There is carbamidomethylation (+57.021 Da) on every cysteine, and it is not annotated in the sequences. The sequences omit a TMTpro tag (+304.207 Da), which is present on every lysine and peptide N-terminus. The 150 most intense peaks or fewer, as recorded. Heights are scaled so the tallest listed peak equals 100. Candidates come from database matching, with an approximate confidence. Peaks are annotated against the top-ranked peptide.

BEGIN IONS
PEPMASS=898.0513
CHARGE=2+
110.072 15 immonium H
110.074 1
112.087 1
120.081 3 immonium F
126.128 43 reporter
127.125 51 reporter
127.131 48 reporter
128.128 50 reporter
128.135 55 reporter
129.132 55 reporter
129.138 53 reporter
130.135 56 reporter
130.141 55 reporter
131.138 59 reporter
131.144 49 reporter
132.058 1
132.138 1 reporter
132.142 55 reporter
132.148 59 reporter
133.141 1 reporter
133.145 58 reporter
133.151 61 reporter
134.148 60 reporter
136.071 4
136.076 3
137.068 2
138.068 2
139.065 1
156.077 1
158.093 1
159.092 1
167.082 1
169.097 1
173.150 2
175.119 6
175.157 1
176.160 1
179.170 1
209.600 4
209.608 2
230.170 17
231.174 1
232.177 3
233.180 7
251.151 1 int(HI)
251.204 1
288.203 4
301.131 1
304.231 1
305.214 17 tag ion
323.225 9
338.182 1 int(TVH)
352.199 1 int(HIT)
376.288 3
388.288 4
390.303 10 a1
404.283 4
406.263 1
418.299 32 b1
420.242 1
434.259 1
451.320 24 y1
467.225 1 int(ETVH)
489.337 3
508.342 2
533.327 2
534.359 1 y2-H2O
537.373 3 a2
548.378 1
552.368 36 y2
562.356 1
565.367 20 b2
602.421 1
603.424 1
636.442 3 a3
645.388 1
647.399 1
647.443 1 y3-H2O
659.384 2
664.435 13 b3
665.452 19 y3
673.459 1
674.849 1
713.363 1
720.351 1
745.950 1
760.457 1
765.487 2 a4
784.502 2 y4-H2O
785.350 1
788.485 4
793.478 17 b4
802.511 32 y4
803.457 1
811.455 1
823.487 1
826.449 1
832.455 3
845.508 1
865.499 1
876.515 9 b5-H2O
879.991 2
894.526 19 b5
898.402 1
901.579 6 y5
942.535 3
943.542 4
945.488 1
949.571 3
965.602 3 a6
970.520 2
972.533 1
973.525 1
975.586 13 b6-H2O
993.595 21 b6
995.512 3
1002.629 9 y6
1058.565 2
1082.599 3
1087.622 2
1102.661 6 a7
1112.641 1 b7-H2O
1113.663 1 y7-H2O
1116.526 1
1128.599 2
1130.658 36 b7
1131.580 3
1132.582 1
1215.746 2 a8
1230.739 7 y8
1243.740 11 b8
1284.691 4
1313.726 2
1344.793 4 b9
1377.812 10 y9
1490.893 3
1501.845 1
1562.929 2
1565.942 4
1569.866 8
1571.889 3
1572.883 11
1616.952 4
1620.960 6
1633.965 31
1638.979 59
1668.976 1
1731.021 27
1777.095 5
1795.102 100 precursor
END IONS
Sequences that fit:
#1 LFVETVHITK 99%
PTMs: only the fixed ones
Elemental formula: C72[13C]14H141N15[15N]4O21
Monoisotopic mass: 1794.0901 Da
Error: -1.1 ppm
Protein match: Titin (TTN, A0A9F5I8Y1)
Neutral mass: 1794.088 Da

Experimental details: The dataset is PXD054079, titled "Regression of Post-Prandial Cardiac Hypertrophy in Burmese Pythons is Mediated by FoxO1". The sample material stems from Python bivittatus. The sample: material: heart ventricle tissue; mixed: pooled feeding timepoints (TMT multiplex). The protein sample was treated with trypsin for digestion. Measurements were performed with Q Exactive HF-X as the instrument. Multiply charged fragments may be listed at their singly charged m/z, since the data were charge-deconvoluted.